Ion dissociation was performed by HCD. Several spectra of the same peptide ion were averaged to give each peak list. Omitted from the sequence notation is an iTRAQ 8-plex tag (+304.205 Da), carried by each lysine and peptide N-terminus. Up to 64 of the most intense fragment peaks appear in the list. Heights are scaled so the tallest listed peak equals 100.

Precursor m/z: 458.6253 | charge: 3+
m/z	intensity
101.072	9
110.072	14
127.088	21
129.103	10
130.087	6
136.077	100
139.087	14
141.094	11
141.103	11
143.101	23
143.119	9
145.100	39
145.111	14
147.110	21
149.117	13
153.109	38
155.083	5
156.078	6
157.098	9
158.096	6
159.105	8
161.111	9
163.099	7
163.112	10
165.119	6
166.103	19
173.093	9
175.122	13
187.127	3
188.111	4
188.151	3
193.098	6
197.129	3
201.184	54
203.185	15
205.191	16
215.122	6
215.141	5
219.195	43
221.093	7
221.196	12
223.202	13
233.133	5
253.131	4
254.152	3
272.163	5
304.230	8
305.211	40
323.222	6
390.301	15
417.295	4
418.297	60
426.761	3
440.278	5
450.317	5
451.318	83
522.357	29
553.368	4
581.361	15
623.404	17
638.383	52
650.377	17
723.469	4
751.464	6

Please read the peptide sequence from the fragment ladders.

Precursor neutral mass is 1372.854 Da (m/z 458.6253, charge state 3+).

y series from the C-terminal end, starting value H2O + H+ (19.018):
y1 451.318: +432.300 = K(+304.21)
y2 522.357: +71.039 = A
y3 623.404: +101.047 = T
Step from the last y ion to MH+: 750.46 = residues left unassigned

From a start of one proton (1.007), the b ions read from the N-terminal end:
b1 418.297: +417.290 = L/I with the terminal +304.21
b2 581.361: +163.064 = Y
b3 638.383: +57.022 = G
b4 751.464: +113.081 = L/I
From the end of the b ladder to the whole peptide (MH+, less water): 604.39 = residues left unassigned

It matches IYGITAK, which is 1372.854 Da by calculation. The steps do not tell L from I, so the letters chosen there are not shown by the ladders.

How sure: secure, 99%
Annotation: 136.077 = immonium Y, 254.152 = int. GIT-18, 272.163 = int. GIT, 305.211 = intact tag, 390.301 = a1, 418.297 = b1, 451.318 = y1, 522.357 = y2, 553.368 = a2, 581.361 = b2, 623.404 = y3, 638.383 = b3, 723.469 = a4, 751.464 = b4